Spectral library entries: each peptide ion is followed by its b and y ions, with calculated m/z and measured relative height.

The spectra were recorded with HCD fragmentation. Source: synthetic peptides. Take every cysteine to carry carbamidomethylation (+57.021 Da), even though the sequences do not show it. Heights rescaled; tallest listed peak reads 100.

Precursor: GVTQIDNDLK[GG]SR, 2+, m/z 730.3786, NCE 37
157.10  19 b(2)
175.12  14 y(1)
258.14  8 b(3)
262.15  22 y(2)
386.20  4 b(4)
504.29  15 y(3)
617.37  39 y(4)
732.40  15 y(5)
846.44  44 y(6)
961.47  100 y(7)
1074.55  70 y(8)
1202.61  13 y(9)
1303.66  9 y(10)

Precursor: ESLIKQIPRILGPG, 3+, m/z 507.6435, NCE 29
173.09  61 y(2)
217.08  3 b(2)
230.11  19 y(3)
330.17  10 b(3)
355.22  5 y(7)++
443.25  5 b(4)
533.32  11 b(9)++
539.84  4 y(10)++
571.34  2 b(5)
589.87  7 b(10)++
596.38  2 y(11)++
612.38  2 y(6)
646.41  14 b(11)++
652.92  5 y(12)++
674.92  100 b(12)++
696.44  3 y(13)++
699.40  9 b(6)
709.44  44 y(7)
812.49  2 b(7)
822.52  2 y(8)
950.58  1 y(9)

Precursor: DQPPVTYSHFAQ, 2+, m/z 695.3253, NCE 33
147.08  48 y(1)
218.11  23 y(2)
244.09  66 b(2)
341.15  4 b(3)
365.18  8 y(3)
502.24  14 y(4)
525.26  21 y(9)++
573.78  100 y(10)++
589.27  11 y(5)
752.34  7 y(6)
853.38  18 y(7)
952.45  6 y(8)
1049.51  24 y(9)
1146.56  25 y(10)

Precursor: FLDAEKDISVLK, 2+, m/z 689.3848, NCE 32
147.11  71 y(1)
260.20  71 y(2)
261.16  48 b(2)
359.27  12 y(3)
376.19  62 b(3)
401.76  4 y(7)++
446.30  27 y(4)
447.22  12 b(4)
466.28  4 y(8)++
501.80  25 y(9)++
510.26  2 b(9)++
559.31  69 y(10)++
559.38  25 y(5)
576.27  10 b(5)
615.85  54 y(11)++
674.41  35 y(6)
704.36  6 b(6)
802.50  42 y(7)
819.39  25 b(7)
931.55  31 y(8)
932.47  19 b(8)
1002.58  35 y(9)
1019.50  23 b(9)
1117.61  100 y(10)
1230.69  6 y(11)
1231.66  8 b(11)

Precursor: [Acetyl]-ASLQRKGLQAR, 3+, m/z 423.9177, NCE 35
175.12  30 y(1)
201.09  9 b(2)
246.16  10 y(2)
336.71  2 y(6)++
374.21  16 y(3)
392.23  2 b(7)++
414.76  16 y(7)++
448.77  2 b(8)++
478.79  69 y(8)++
487.30  6 y(4)
535.33  40 y(9)++
544.32  23 y(5)
578.85  100 y(10)++
672.42  11 y(6)

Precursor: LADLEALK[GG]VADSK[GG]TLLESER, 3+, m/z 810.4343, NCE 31
175.12  18 y(1)
185.13  40 b(2)
300.16  100 b(3)
304.16  6 y(2)
391.19  31 y(3)
413.24  13 b(4)
520.24  43 y(4)
542.28  12 b(5)
545.30  6 y(8)++
588.81  8 y(9)++
613.32  19 b(6)
633.32  54 y(5)
646.33  10 y(10)++
681.85  6 y(11)++
726.40  11 b(7)
731.38  14 y(12)++
746.40  40 y(6)
847.45  54 y(7)
852.45  51 y(13)++
908.99  33 y(14)++
944.51  42 y(15)++
968.54  8 b(8)
1009.03  44 y(16)++
1065.57  15 y(17)++
1089.59  8 y(8)
1123.09  25 y(18)++
1158.61  14 y(19)++
1176.62  26 y(9)
1291.65  21 y(10)
1362.69  38 y(11)
1461.75  26 y(12)

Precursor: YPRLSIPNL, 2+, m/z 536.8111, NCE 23
132.10  3 y(1)
246.14  3 y(2)
343.20  75 y(3)
414.24  12 b(7)++
455.28  1 y(8)++
456.28  2 y(4)
471.26  16 b(8)++
617.34  3 b(5)
730.42  100 b(6)
909.55  1 y(8)
941.52  10 b(8)

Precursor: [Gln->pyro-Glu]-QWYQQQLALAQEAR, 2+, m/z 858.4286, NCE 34
175.12  31 y(1)
246.16  26 y(2)
298.12  10 b(2)
375.20  22 y(3)
461.18  31 b(3)
503.26  33 y(4)
574.29  72 y(5)
589.24  19 b(4)
687.38  65 y(6)
717.30  21 b(5)
758.42  100 y(7)
845.36  20 b(6)
871.50  77 y(8)
958.44  17 b(7)
999.56  58 y(9)
1127.62  47 y(10)
1255.68  13 y(11)

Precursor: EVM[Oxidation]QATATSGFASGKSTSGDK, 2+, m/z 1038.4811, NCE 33
147.11  7 y(1)
229.12  8 b(2)
262.14  7 y(2)
319.16  24 y(3)
376.15  45 b(3)
406.19  34 y(4)
504.21  13 b(4)
507.24  12 y(5)
575.25  50 b(5)
594.27  71 y(6)
665.32  9 y(14)++
722.37  12 y(7)
779.39  43 y(8)
866.42  70 y(9)
924.43  28 y(19)++
937.46  74 y(10)
1084.53  29 y(11)
1141.55  63 y(12)
1228.58  78 y(13)
1329.63  100 y(14)
1400.67  63 y(15)
1501.71  74 y(16)
1572.75  25 y(17)

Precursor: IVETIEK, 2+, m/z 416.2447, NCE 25
147.11  3 y(1)
213.16  31 b(2)
276.16  7 y(2)
342.20  2 b(3)
359.70  2 y(6)++
389.24  4 y(3)
443.25  1 b(4)
490.29  11 y(4)
619.33  100 y(5)
718.40  46 y(6)

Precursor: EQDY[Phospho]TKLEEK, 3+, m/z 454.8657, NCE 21
147.11  2 y(1)
258.11  2 b(2)
259.64  2 y(4)++
276.16  7 y(2)
323.69  3 y(5)++
374.22  26 y(6)++
405.20  3 y(3)
495.73  22 y(7)++
518.28  8 y(4)
553.24  100 y(8)++
617.27  2 y(9)++
747.42  1 y(6)